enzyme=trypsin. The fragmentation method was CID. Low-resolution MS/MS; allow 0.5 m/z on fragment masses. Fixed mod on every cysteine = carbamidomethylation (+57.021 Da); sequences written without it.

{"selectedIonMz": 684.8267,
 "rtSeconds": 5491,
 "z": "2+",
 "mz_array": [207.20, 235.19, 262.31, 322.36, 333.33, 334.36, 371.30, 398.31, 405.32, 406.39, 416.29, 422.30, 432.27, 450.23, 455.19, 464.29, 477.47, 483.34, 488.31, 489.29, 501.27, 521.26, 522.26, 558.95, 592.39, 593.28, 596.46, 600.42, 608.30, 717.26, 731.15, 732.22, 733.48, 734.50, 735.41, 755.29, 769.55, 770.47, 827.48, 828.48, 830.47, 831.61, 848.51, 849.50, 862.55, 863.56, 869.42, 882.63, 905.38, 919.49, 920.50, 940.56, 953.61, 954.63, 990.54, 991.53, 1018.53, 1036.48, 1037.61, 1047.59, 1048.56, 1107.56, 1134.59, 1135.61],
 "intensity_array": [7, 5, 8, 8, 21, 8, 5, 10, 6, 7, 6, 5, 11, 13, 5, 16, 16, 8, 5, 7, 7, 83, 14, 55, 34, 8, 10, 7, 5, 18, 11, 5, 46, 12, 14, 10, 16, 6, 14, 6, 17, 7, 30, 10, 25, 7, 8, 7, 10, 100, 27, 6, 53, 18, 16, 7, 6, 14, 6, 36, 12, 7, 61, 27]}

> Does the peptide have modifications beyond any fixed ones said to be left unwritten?
No, nothing to report.

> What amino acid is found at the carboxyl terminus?
Residue: lysine (K).

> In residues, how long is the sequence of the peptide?
14 residues in total.

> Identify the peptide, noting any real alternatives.
AYSGAGEVLGMADK, probability 99%

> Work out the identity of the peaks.
207.20,a2
235.19,b2
262.31,y2
322.36,b3
333.33,y3
422.30,a5
432.27,b5-H2O
450.23,b5
464.29,y4
489.29,b6-H2O
521.26,y5
522.26,y5 isotope
558.95,y12-H2O^2
608.30,a7
733.48,y7
734.50,y7 isotope
735.41,b8
830.47,b9-H2O
831.61,b9-H2O isotope
848.51,b9
849.50,b9 isotope
862.55,y8
863.56,y8 isotope
905.38,b10
919.49,y9
920.50,y9 isotope
990.54,y10
991.53,y10 isotope
1018.53,b11-H2O
1036.48,b11
1037.61,b11 isotope
1047.59,y11
1048.56,y11 isotope
1107.56,b12
1134.59,y12
1135.61,y12 isotope

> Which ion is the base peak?
That's y9 at m/z 919.49, in other words the last 9 residues (GEVLGMADK), charge 1+.